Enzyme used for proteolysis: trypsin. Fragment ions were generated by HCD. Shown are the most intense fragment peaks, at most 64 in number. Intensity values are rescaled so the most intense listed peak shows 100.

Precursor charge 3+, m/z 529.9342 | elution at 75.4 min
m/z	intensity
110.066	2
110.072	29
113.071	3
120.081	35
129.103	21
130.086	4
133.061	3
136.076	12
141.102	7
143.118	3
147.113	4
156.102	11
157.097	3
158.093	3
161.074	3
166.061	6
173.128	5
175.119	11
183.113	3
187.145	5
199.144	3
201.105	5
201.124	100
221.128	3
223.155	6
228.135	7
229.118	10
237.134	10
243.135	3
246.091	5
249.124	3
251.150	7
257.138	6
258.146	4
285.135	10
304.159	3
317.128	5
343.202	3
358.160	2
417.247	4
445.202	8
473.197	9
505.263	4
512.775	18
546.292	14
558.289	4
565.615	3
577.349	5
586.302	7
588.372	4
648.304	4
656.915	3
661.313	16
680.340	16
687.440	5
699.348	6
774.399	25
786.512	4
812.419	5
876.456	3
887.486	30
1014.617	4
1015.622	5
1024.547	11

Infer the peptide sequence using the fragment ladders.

Precursor record: m/z 529.9342 | charge 3+ | neutral mass 1586.781 Da.

From the C-terminus, the y series, with water plus one proton (19.018) as its origin:
y1 175.119: +156.101 = R
y2 304.159: +129.040 = E
y3 417.247: +113.088 = L/I
y4 546.292: +129.045 = E
y5 661.313: +115.021 = D
y6 774.399: +113.086 = L/I
y7 887.486: +113.087 = L/I
y8 1024.547: +137.061 = H
From: last y ion; to: whole peptide (MH+); difference: 563.24 = residues left unassigned

That gives {563.24}HLLDELER; these steps do not settle the rest. I and L are not distinguished.

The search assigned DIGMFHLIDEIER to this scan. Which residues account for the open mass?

DIGMF weighs 563.241, for the gap of 563.24.
The whole peptide comes to 1586.776 Da, against 1586.781 measured.

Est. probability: 0.99
Fragment matches: a(2) = 201.12, immonium F = 120.08, y(7) = 887.49, immonium H = 110.07, y(6) = 774.40, y(8)²⁺ = 512.78, y(5) = 661.31, y(11)²⁺ = 680.34, y(4) = 546.29, y(1) = 175.12, y(8) = 1024.55, b(2) = 229.12, internal FH = 285.14, internal GMFH = 473.20, y(9)²⁺ = 586.30, internal HL = 251.15, internal HL-CO = 223.16, internal FH-CO = 257.14, a(3) = 258.15, y(3) = 417.25, y(1)-NH3 = 158.09, internal EI = 243.14, y(2) = 304.16, internal IDE = 358.16